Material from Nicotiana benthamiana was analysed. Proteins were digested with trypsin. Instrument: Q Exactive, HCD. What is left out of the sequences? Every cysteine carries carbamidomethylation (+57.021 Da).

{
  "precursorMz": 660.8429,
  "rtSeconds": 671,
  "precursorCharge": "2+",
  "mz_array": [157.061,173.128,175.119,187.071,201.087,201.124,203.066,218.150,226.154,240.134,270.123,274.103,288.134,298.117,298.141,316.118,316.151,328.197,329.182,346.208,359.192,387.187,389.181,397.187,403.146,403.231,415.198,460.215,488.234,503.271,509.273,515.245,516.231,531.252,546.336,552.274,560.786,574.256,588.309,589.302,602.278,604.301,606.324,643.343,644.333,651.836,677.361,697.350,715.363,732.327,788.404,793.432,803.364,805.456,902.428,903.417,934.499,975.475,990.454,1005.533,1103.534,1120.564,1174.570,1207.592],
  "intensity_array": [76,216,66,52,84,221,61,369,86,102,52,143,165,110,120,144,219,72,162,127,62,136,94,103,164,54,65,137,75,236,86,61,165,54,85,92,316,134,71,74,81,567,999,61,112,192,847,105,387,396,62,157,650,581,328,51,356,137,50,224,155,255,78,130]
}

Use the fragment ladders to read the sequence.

With a charge of 2+, the precursor at m/z 660.8429 amounts to 1319.671 Da as a neutral molecule.

For the y series, read from the C-terminus and start from water plus a proton (19.018):
y2 218.150: +199.132 = a gap that may be A + K (this step gives no order)
y3 346.208: +128.058 = Q
y4 509.273: +163.065 = Y
y5 606.324: +97.051 = P
y6 677.361: +71.037 = A
y7 805.456: +128.095 = K
y8 934.499: +129.043 = E
y9 1005.533: +71.034 = A
y10 1120.564: +115.031 = D
y11 1207.592: +87.028 = S
From the final y ion to the whole peptide (MH+): 113.09 = L/I

b-ion ladder, read starting at the N-terminus, from a single proton (1.007):
b2 201.124: +200.117 = a gap that may be L/I + S, or T + V (this step gives no order)
b3 316.151: +115.027 = D
b4 387.187: +71.036 = A
b5 516.231: +129.044 = E
b6 644.333: +128.102 = K
b7 715.363: +71.030 = A
b9 975.475: +260.112 = a gap that may be L/I + M(+15.99), or P + Y (this step gives no order)
b10 1103.534: +128.059 = Q
b11 1174.570: +71.036 = A
Going from the last b ion to the whole peptide (MH+ minus water): 128.10 = K

Calculated mass 1319.672 Da; matched peptide LSDAEKAPYQAK. Note that the steps do not separate L from I.

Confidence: high
Peak identities:
m/z 606.324: y5
m/z 677.361: y6
m/z 805.456: y7
m/z 604.301: y11^2
m/z 715.363: b7
m/z 218.150: y2
m/z 934.499: y8
m/z 560.786: y10^2
m/z 1120.564: y10
m/z 503.271: y9^2
m/z 1005.533: y9
m/z 201.124: b2
m/z 316.151: b3
m/z 173.128: a2
m/z 651.836: prec-H2O^2
m/z 516.231: b5
m/z 403.146: int(SDAE)
m/z 329.182: y3-NH3
m/z 1103.534: b10
m/z 274.103: int(SDA)
m/z 975.475: b9
m/z 460.215: int(APYQ)
m/z 387.187: b4
m/z 1207.592: y11
m/z 346.208: y3
m/z 298.141: b3-H2O
m/z 644.333: b6
m/z 697.350: b7-H2O
m/z 389.181: int(PYQ)
m/z 552.274: b10^2
m/z 509.273: y4
m/z 201.087: int(AE)
m/z 1174.570: b11
m/z 488.234: a5
m/z 589.302: y5-NH3
m/z 328.197: y3-H2O
m/z 359.192: a4
m/z 203.066: int(SD)
m/z 403.231: y7^2
m/z 187.071: int(DA)